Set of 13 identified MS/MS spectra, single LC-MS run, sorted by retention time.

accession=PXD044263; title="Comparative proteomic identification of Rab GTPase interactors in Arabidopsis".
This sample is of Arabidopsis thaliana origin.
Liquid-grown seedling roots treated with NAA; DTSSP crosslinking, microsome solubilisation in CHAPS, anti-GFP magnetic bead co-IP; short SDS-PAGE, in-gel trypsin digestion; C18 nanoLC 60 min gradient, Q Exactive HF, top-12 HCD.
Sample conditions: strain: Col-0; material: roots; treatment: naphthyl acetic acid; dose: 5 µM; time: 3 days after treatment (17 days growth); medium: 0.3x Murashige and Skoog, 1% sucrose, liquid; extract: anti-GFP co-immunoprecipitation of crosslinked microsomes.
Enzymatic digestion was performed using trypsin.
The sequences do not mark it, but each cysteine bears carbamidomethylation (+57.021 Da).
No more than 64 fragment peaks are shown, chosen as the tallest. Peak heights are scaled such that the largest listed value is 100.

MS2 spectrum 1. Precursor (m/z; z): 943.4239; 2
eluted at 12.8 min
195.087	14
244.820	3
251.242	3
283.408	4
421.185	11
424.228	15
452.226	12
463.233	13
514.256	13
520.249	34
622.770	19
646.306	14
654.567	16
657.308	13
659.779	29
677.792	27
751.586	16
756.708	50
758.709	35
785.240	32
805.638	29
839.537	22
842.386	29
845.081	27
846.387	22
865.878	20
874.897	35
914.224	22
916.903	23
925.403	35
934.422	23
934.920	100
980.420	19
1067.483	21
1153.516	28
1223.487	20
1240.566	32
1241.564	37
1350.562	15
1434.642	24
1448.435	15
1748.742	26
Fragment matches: 195.09 -> b2; 452.23 -> b5; 463.23 -> y5; 520.25 -> y6; 646.31 -> b7; 657.31 -> y7; 842.39 -> y9; 846.39 -> y18++; 865.88 -> y19-H2O++; 874.90 -> y19++; 934.42 -> precursor-H2O++; 934.92 -> precursor-NH3++; 1153.52 -> y12; 1434.64 -> y15
Sequences that fit:
1) HGSGLGHSSSHGQHGSGSGR, probability 90%
Mods: none; Chemical formula: C73H112N32O28; Mass error: +0.5 ppm; Explained intensity: 38%

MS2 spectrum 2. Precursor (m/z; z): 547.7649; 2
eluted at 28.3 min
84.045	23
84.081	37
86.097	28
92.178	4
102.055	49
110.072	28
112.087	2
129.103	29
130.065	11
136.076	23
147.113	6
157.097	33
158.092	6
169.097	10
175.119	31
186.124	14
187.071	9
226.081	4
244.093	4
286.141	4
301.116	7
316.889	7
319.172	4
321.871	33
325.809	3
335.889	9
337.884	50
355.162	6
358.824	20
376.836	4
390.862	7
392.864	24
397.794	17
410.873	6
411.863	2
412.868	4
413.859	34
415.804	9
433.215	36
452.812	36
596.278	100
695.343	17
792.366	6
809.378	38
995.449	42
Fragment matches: 84.05 -> E-H2O immonium; 102.06 -> E immonium; 112.09 -> R-NH3 immonium; 129.10 -> a2; 136.08 -> Y immonium; 157.10 -> b2; 158.09 -> y1-NH3; 175.12 -> y1; 187.07 -> int. GE; 226.08 -> int. EN-H2O; 244.09 -> int. EN; 286.14 -> b3; 301.12 -> int. GEN; 319.17 -> y3; 433.22 -> y4; 596.28 -> y5; 695.34 -> y6; 792.37 -> y7-NH3; 995.45 -> y9
Sequences that fit:
1) VGENVYNSGR, probability 99%
Mods: none; Chemical formula: C45H71N15O17; Mass error: +0.0 ppm; Explained intensity: 49%

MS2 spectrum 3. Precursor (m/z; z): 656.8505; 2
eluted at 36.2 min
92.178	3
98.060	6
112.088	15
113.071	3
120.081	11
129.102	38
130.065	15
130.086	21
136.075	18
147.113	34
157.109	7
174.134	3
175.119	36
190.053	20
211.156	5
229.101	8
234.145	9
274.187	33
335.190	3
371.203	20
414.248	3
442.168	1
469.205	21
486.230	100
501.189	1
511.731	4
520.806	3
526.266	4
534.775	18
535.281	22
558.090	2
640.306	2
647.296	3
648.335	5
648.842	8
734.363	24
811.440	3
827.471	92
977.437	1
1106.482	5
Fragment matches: 112.09 -> R-NH3 immonium; 157.11 -> y1-H2O; 175.12 -> y1; 371.20 -> b3; 469.21 -> b4-NH3; 486.23 -> b4; 640.31 -> b6; 648.34 -> precursor-NH3++; 827.47 -> y8
Sequences that fit:
1) RVDDPGVSQLAR, probability 90%
Mods: none; Chemical formula: C54H93N19O19; Mass error: -2.3 ppm; Explained intensity: 47%

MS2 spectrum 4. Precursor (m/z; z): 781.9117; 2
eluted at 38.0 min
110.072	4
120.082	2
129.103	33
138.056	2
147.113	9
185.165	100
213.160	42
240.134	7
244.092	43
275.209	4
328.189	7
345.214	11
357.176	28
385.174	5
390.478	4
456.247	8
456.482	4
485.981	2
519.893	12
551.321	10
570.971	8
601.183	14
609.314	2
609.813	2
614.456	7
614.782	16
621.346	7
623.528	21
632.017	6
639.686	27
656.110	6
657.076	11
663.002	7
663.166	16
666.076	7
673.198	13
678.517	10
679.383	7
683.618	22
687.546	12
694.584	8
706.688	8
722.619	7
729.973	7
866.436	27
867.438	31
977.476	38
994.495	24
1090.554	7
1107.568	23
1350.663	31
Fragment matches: 120.08 -> F immonium; 129.10 -> y1-H2O; 147.11 -> y1; 185.17 -> a2; 213.16 -> b2; 244.09 -> int. DQ; 275.21 -> y2; 328.19 -> b3; 357.18 -> int. IDQ; 456.25 -> b4; 551.32 -> y4; 609.31 -> y10-H2O++; 609.81 -> y10-NH3++; 679.38 -> b6-H2O; 866.44 -> y7; 977.48 -> y8-NH3; 994.50 -> y8; 1090.55 -> y9-NH3; 1107.57 -> y9; 1350.66 -> y11
Sequences that fit:
1) VIDQIQSNNFEKK, probability 99%
Mods: none; Chemical formula: C68H111N19O23; Mass error: -0.8 ppm; Explained intensity: 58%

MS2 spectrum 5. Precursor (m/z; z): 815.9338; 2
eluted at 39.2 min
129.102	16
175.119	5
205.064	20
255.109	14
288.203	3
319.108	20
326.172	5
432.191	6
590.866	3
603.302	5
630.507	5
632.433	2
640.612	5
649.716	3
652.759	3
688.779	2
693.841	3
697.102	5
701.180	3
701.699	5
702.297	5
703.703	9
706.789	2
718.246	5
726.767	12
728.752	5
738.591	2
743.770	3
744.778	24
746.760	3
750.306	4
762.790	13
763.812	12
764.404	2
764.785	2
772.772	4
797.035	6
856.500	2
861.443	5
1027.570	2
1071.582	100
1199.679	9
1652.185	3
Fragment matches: 175.12 -> y1; 205.06 -> b2; 255.11 -> b3-CH4SO; 288.20 -> y2; 319.11 -> b3; 432.19 -> b4; 861.44 -> y8; 1071.58 -> y10; 1199.68 -> y11
Sequences that fit:
1) M(ox)GNLKPLTGTQGEIR, probability 99%
Mods: oxidation on M1; Chemical formula: C68H119N21O23S; Mass error: +1.4 ppm; Explained intensity: 50%

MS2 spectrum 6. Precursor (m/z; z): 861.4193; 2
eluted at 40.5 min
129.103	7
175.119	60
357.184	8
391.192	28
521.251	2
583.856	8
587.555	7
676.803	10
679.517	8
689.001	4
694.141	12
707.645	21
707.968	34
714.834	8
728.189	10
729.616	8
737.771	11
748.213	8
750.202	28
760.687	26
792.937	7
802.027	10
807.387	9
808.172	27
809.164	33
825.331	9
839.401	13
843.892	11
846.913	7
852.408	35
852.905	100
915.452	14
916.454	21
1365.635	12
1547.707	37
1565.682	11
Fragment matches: 175.12 -> y1; 357.18 -> b3; 391.19 -> y3; 807.39 -> y7; 852.41 -> precursor-H2O++; 852.91 -> precursor-NH3++; 915.45 -> b8; 1365.64 -> y12; 1547.71 -> b14
Sequences that fit:
1) RAESTIQELSSESER, probability 90%
Mods: none; Chemical formula: C68H116N22O30; Mass error: +0.7 ppm; Explained intensity: 46%

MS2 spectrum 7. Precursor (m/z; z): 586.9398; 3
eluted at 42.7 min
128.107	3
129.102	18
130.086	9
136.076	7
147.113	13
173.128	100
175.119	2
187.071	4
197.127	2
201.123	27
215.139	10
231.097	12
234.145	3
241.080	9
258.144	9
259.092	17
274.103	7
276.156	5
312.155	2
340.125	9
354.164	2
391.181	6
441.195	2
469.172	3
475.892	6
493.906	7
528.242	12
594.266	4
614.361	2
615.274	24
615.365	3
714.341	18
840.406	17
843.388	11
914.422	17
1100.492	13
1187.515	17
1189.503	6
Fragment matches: 129.10 -> y1-H2O; 130.09 -> y1-NH3; 147.11 -> y1; 173.13 -> a2; 187.07 -> int. GE; 201.12 -> b2; 231.10 -> int. EE-CO; 241.08 -> int. EE-H2O; 258.14 -> y2-H2O; 259.09 -> int. EE; 274.10 -> int. SGE; 276.16 -> y2; 312.16 -> b3-H2O; 340.13 -> int. SHD; 391.18 -> y3; 441.20 -> b4-H2O; 528.24 -> y4; 594.27 -> y11++; 615.27 -> y5; 714.34 -> y6; 843.39 -> y7; 914.42 -> y8; 1100.49 -> y10; 1187.52 -> y11
Sequences that fit:
1) SLEELSGEAEVSHDEK, probability 99%
Mods: none; Chemical formula: C72H115N19O32; Mass error: +1.1 ppm; Explained intensity: 84%

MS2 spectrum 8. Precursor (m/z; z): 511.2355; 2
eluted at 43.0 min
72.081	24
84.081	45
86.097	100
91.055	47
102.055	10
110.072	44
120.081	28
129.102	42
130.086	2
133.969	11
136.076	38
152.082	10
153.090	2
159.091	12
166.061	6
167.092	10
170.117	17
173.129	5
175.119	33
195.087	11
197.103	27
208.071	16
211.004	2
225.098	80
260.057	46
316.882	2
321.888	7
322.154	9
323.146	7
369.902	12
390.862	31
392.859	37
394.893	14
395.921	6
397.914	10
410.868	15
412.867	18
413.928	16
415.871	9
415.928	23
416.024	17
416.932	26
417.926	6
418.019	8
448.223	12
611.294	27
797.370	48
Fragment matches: 110.07 -> H immonium; 136.08 -> Y immonium; 159.09 -> W immonium; 175.12 -> y1; 197.10 -> a2; 225.10 -> b2; 611.29 -> y4; 797.37 -> y5
Sequences that fit:
1) SHWYWSR, probability 95%
Mods: none; Chemical formula: C49H60N14O11; Mass error: -0.1 ppm; Explained intensity: 30%

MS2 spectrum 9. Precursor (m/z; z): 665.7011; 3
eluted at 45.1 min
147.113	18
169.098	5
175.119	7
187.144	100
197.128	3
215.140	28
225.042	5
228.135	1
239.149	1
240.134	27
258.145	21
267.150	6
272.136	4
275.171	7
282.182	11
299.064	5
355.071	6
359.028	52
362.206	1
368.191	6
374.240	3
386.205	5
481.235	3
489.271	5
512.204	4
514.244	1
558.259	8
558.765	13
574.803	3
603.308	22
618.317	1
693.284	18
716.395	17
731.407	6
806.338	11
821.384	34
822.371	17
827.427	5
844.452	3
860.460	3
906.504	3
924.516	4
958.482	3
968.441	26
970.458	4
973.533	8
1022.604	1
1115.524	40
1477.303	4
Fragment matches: 147.11 -> y1; 240.13 -> b2-H2O; 258.15 -> b2; 275.17 -> y2; 282.18 -> int. PAL; 368.19 -> b3-H2O; 374.24 -> y3; 386.21 -> b3; 489.27 -> y4; 603.31 -> y5; 716.40 -> y6; 827.43 -> y7-NH3; 844.45 -> y7; 906.50 -> b8-H2O; 924.52 -> b8
Sequences that fit:
1) EKQEKPALLNQINDVQK, probability 99%
Mods: none; Chemical formula: C86H147N25O29; Mass error: +0.9 ppm; Explained intensity: 26%

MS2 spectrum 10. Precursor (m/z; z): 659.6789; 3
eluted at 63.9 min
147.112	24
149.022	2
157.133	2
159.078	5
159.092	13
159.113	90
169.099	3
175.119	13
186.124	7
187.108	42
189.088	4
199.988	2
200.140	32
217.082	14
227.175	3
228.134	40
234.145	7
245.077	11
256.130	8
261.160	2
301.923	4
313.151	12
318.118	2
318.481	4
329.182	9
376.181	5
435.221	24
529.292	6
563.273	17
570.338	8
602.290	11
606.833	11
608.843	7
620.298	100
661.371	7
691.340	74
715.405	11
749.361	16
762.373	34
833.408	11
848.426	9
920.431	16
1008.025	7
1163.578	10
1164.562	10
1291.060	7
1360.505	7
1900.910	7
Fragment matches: 147.11 -> y1; 159.08 -> int. SA; 159.11 -> a2; 169.10 -> b2-H2O; 187.11 -> b2; 189.09 -> int. ST; 200.14 -> int. LN-CO; 228.13 -> int. LN; 234.15 -> y2; 256.13 -> b3-H2O; 329.18 -> int. TLN; 435.22 -> y5; 563.27 -> y7; 602.29 -> y8-H2O; 620.30 -> y8; 691.34 -> y9; 715.41 -> b7; 762.37 -> y10; 833.41 -> y11; 920.43 -> y12; 1163.58 -> y15
Sequences that fit:
1) SVSTLNLVSGVSAAAGGAGGSSK, probability 99%
Mods: none; Chemical formula: C81H141N25O32; Mass error: -1.3 ppm; Explained intensity: 74%

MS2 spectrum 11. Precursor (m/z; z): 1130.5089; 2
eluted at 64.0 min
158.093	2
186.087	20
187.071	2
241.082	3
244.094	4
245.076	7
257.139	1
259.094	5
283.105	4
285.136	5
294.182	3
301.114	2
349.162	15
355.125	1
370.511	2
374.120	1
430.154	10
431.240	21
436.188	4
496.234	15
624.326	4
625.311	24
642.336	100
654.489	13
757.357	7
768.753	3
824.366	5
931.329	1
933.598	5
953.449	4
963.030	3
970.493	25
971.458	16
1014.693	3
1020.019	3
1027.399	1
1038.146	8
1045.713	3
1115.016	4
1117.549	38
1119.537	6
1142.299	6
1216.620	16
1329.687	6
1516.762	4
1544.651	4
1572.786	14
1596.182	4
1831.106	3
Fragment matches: 158.09 -> a2; 186.09 -> b2; 187.07 -> int. AD; 241.08 -> int. EE-H2O; 244.09 -> int. EGG; 245.08 -> int. DE; 257.14 -> int. HF-CO; 259.09 -> int. EE; 283.11 -> b3-H2O; 285.14 -> int. HF; 294.18 -> y2; 301.11 -> b3; 349.16 -> int. PNH; 374.12 -> int. DEE; 430.15 -> b4; 431.24 -> y3; 496.23 -> int. PNHF; 625.31 -> y5-NH3; 642.34 -> y5; 757.36 -> y6; 931.33 -> b9; 953.45 -> y9-NH3; 970.49 -> y9; 971.46 -> y18-H2O++; 1027.40 -> b10-NH3; 1117.55 -> y10; 1216.62 -> y11; 1329.69 -> y12; 1572.79 -> y15
Sequences that fit:
1) NADEEEGGELVFGGVDPNHFK, probability 99%
Mods: none; Chemical formula: C98H142N26O36; Mass error: -2.1 ppm; Explained intensity: 81%

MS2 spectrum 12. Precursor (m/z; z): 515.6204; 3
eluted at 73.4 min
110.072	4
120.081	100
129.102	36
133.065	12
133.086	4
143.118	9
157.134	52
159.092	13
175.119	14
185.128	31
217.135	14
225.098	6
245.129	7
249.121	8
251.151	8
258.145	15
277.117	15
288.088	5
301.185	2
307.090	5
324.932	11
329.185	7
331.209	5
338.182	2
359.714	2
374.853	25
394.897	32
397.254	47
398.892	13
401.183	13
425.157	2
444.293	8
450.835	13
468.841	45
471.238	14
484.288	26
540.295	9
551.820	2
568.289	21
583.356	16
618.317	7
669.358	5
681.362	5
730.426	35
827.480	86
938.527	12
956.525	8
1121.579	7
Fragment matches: 110.07 -> H immonium; 120.08 -> F immonium; 129.10 -> y1-H2O; 157.13 -> a2; 185.13 -> b2; 217.14 -> int. PF-CO; 225.10 -> int. SH; 245.13 -> int. PF; 251.15 -> int. HL; 258.15 -> int. SGI; 277.12 -> int. FE; 301.19 -> a4; 329.19 -> b4; 338.18 -> int. SHL; 397.25 -> y3; 471.24 -> int. FVSH; 484.29 -> y4; 568.29 -> int. PFVSH; 583.36 -> y5; 730.43 -> y6; 827.48 -> y7; 956.53 -> y8
Sequences that fit:
1) LASGIFEPFVSHLK, probability 99%
Mods: none; Chemical formula: C74H113N17O19; Mass error: -0.3 ppm; Explained intensity: 66%

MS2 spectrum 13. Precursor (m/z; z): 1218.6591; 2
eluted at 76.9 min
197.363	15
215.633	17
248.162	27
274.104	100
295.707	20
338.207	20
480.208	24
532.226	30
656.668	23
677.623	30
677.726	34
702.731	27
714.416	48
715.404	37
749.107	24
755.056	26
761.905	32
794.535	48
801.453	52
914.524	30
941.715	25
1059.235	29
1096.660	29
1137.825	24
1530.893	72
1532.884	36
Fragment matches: 248.16 -> y2; 274.10 -> b3; 714.42 -> y8; 761.91 -> b15++; 801.45 -> y9; 914.52 -> y10; 1530.89 -> y16
Sequences that fit:
1) TGDLYVADAPLGLHVISPAGGLATK, probability 90%
Mods: none; Chemical formula: C110H178N28O34; Mass error: -1.0 ppm; Explained intensity: 41%